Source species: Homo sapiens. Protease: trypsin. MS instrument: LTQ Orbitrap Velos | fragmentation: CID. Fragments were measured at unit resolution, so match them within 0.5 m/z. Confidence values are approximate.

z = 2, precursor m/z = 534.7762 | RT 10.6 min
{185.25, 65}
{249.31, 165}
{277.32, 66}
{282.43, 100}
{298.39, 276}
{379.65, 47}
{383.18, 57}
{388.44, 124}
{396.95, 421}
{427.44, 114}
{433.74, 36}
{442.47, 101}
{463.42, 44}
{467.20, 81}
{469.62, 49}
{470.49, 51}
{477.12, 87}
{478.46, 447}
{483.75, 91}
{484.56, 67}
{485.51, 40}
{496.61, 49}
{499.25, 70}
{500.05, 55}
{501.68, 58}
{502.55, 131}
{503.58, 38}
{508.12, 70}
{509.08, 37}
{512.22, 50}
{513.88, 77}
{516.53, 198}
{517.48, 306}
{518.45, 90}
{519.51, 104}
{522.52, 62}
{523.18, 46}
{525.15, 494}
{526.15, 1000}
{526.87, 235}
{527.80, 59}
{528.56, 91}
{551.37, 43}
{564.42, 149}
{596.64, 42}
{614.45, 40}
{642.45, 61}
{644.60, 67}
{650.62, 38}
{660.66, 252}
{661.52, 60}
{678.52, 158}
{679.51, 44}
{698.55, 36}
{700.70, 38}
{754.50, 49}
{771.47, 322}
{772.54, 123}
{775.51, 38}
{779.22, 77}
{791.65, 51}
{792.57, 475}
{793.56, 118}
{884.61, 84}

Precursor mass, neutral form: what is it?
1067.538 Da, the result of (m/z minus 1.00728) times 2.

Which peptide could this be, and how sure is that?
LYNNHEIR(+10) 99%

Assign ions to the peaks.
m/z 526.15: p-H2O^2
m/z 792.57: y6
m/z 478.46: y7^2
m/z 396.95: y6^2
m/z 771.47: b6
m/z 298.39: y2
m/z 249.31: a2
m/z 678.52: y5
m/z 564.42: y4
m/z 772.54: b6 iso1
m/z 793.56: y6 iso1
m/z 427.44: y3
m/z 884.61: b7
m/z 277.32: b2
m/z 185.25: y1
m/z 642.45: b5
m/z 754.50: b6-NH3
m/z 679.51: y5 iso1
m/z 614.45: a5
m/z 775.51: y6-NH3

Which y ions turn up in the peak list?
y1, y2, y3, y4, y5, y6 and y7.

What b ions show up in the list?
b2, b5, b6 and b7.

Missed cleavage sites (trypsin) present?
No, none.

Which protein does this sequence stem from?
Heterogeneous nuclear ribonucleoprotein Q (SYNCRIP, O60506), residues 222 to 229.